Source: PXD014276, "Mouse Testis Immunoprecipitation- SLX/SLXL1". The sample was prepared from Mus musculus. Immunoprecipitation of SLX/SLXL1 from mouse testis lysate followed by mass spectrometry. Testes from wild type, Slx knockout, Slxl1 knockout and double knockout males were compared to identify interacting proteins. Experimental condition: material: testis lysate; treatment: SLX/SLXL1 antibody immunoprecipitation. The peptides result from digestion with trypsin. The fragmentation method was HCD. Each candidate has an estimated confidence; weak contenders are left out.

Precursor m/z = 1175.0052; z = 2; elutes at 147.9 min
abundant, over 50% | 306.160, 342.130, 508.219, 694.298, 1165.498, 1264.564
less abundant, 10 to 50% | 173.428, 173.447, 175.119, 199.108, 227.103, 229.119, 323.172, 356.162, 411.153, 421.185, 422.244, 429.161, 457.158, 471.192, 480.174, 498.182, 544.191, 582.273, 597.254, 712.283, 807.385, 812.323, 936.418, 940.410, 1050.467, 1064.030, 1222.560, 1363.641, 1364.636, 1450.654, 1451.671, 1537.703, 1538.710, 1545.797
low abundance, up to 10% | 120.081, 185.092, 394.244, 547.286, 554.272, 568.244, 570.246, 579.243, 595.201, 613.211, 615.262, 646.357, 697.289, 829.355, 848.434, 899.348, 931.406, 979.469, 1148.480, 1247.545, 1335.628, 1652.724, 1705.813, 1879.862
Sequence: C(+39.99)VIDPEDSSVVDNELWSDMR, probability 70%
What each peak is: 175.119 y1, 199.108 PE-CO internal, 227.103 PE internal, 229.119 ID internal, 306.160 y2, 342.130 DPE internal, 356.162 b3, 421.185 y3, 429.161 PEDS internal, 457.158 DPED internal, 471.192 b4, 508.219 y4, 568.244 b5, 615.262 PEDSSV internal, 694.298 y5, 697.289 b6, 807.385 y6, 812.323 b7, 899.348 b8, 931.406 y16-NH3++, 936.418 y7, 1050.467 y8, 1148.480 y9-NH3, 1165.498 y9, 1247.545 y10-NH3, 1264.564 y10, 1363.641 y11, 1364.636 y11 isotope, 1450.654 y12, 1537.703 y13, 1538.710 y13 isotope, 1652.724 y14